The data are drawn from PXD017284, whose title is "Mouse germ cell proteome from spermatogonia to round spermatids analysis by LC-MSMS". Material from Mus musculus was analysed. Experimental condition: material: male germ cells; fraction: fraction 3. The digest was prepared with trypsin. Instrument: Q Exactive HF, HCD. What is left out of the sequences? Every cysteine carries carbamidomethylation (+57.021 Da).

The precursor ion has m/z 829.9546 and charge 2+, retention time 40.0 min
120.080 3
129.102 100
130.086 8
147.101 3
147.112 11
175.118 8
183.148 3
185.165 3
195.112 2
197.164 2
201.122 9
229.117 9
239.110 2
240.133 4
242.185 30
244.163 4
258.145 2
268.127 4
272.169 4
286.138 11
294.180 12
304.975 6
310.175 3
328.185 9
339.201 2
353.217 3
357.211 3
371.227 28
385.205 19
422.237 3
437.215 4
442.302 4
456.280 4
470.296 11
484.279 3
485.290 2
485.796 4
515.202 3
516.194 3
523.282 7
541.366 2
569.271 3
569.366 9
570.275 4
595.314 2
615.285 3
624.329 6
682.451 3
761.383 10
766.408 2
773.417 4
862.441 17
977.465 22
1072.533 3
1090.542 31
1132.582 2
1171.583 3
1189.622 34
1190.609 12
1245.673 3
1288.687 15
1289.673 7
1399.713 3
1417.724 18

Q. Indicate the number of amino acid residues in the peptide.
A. Residues: 14.

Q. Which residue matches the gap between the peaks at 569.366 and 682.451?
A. The spacing comes out at 113.085. That corresponds to leucine or isoleucine (L/I), residue mass 113.084.

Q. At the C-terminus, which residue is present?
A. Lysine, written K.

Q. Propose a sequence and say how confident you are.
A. LKEVVLDTHTTQFK
Estimated confidence: secure, 99%

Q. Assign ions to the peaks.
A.
Imm-F 120.080
y1-H2O 129.102
y1-NH3 130.086
y1 147.112
internal EV-CO 201.122
internal EV 229.117
internal KE-H2O 240.133
b2 242.185
internal KE 258.145
y2 294.180
internal EVV-H2O 310.175
internal EVV 328.185
internal KEV-H2O 339.201
b3-H2O 353.217
internal KEV 357.211
b3 371.227
y3 422.237
a4 442.302
internal KEVV 456.280
b4 470.296
y4 523.282
a5 541.366
b5 569.366
y10^2+ 595.314
y5 624.329
b6 682.451
y6 761.383
y13^2+ 773.417
y7 862.441
y8 977.465
y9-H2O 1072.533
y9 1090.542
y10 1189.622
y11 1288.687
y12-H2O 1399.713
y12 1417.724

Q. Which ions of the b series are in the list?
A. b2, b3, b4, b5 and b6.

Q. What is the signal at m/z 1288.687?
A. At m/z 1288.687 the ion is y11, which denotes the last 11 residues (VVLDTHTTQFK), charge 1+.

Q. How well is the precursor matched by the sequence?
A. Theoretical m/z 829.9592; mass error -5.6 ppm.